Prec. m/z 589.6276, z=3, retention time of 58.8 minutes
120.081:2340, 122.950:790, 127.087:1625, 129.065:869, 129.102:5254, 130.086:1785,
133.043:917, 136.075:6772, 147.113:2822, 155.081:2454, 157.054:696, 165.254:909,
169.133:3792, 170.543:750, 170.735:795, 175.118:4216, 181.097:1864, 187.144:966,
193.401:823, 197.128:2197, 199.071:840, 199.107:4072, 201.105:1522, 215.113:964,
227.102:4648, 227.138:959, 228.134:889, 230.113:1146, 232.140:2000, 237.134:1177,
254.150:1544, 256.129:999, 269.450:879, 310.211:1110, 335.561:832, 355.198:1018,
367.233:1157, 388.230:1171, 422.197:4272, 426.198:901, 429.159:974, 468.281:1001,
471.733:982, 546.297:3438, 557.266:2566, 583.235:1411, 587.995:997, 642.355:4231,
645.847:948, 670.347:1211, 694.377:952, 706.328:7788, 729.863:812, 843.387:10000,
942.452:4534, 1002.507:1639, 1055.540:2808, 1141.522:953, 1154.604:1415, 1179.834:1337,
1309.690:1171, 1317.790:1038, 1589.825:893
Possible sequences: {"MPETGPVLVHC[Carbamidomethyl]SAGVGR": "very high, 99%"}
PTMs: carbamidomethylation on C11
Monoisotopic mass: 1765.8604 Da
Backbone bonds with an ion: 9 of 16
Source protein: Receptor-type tyrosine-protein phosphatase gamma (PTPRG, P23470)
Species: Homo sapiens
Neutral mass: 1765.861 Da
Peaks accounted for: 133.04 (imm C(cam)); 175.12 (y_1); 201.11 (a_2); 215.11 (y_2-17); 228.13 (internal AGV); 232.14 (y_2); 254.15 (internal GPV); 256.13 (internal TGP); 310.21 (internal PVL); 355.20 (internal TGPV); 367.23 (internal GPVL); 388.23 (y_4); 422.20 (y_8(2+)); 471.73 (y_9(2+)); 546.30 (y_6); 706.33 (y_7); 843.39 (y_8); 942.45 (y_9); 1055.54 (y_10); 1154.60 (y_11)

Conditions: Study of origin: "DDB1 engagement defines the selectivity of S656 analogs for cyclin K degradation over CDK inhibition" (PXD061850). The sample was sourced from Homo sapiens. Sample details: strain: OCI-AML5; material: cells. The digest was prepared with trypsin. Setup: Q Exactive HF, HCD.